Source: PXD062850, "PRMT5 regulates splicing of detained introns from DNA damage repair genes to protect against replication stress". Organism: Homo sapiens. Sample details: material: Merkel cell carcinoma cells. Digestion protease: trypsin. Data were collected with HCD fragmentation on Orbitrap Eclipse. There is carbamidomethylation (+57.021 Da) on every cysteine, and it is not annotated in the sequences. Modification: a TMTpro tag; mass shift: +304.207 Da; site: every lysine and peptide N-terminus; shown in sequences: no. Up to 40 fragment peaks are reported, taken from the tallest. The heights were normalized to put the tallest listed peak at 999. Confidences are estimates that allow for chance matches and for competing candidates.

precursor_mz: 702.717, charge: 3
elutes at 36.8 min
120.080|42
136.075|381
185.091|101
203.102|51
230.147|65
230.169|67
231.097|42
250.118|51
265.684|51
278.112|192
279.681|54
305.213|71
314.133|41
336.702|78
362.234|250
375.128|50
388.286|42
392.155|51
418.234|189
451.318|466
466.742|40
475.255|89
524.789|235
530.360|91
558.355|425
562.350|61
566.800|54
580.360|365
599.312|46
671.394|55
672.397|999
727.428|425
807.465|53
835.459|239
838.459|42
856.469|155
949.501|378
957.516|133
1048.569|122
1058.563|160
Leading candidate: GPVNYNVTTEFEK
Estimated probability: 0.99
Competing matches: none in contention
Monoisotopic mass: 2105.1290 Da; Explained intensity: 82%; Backbone bonds with an ion: 11 of 12; Organism: Homo sapiens; Stretches of unproven order: P2-V3
Fragment ions: 451.318 [y1 +K], 580.360 [y2 +E], 727.428 [y3 +F], 856.469 [y4 +E], 957.516 [y5 +T], 1058.563 [y6 +T], 362.234 [b1 +G], 558.355 [b3 +PV], 672.397 [b4 +N], 835.459 [b5 +Y], 949.501 [b6 +N], 1048.569 [b7 +V], 562.350 [y2-H2O], 838.459 [y4-H2O], 530.360 [a3], 807.465 [a5], 185.091 [int. TT-H2O], 203.102 [int. TT], 231.097 [int. TE], 250.118 [int. NY-CO], 278.112 [int. NY], 392.155 [int. NYN], 120.080 [immonium F], 136.075 [immonium Y], 305.213 [whole tag]